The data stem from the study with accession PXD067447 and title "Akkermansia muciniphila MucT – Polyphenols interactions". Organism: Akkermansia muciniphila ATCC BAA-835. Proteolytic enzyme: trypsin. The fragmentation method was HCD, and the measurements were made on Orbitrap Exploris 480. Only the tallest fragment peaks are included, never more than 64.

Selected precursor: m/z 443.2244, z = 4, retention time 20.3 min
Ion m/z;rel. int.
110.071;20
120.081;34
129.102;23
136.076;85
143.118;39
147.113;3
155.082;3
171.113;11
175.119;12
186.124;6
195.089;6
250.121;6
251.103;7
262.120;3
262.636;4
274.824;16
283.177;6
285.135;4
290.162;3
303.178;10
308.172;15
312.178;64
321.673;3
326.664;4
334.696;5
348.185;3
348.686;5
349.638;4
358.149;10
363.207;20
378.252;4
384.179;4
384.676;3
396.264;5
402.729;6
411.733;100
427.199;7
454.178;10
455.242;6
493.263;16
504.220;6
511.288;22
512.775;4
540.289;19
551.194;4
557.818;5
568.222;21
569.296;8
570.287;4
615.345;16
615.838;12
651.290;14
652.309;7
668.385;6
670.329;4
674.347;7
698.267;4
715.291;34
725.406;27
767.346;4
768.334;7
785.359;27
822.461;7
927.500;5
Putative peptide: GLHFNTDYPGKLDHR
Confidence in the match: 99%
Runners-up: none
PTMs: none; Molecular formula: C79H116N24O23; Monoisotopic mass: 1768.8645 Da; Intensity explained: 70%; Bond coverage: 11 of 14; Precursor neutral mass: 1768.868 Da; Stretches of unproven order: G1-L2, N5-T6, L12-D13
Peak identities:
110.071,imm. H
120.081,imm. F
136.076,imm. Y
143.118,a2
155.082,internal PG
171.113,b2
175.119,y1
186.124,internal GK
262.120,internal FN
274.824,y7+++
283.177,internal PGK
285.135,internal HF
290.162,b3-H2O
308.172,b3
312.178,y2
326.664,b6-H2O++
334.696,y5++
363.207,y6++
384.179,b7-H2O++
396.264,internal PGKL
402.729,y7-H2O++
411.733,y7++
455.242,b4
493.263,y8++
511.288,internal PGKLD
540.289,y4
668.385,y5
670.329,b6
725.406,y6
767.346,b7-H2O
768.334,b7-NH3
785.359,b7
822.461,y7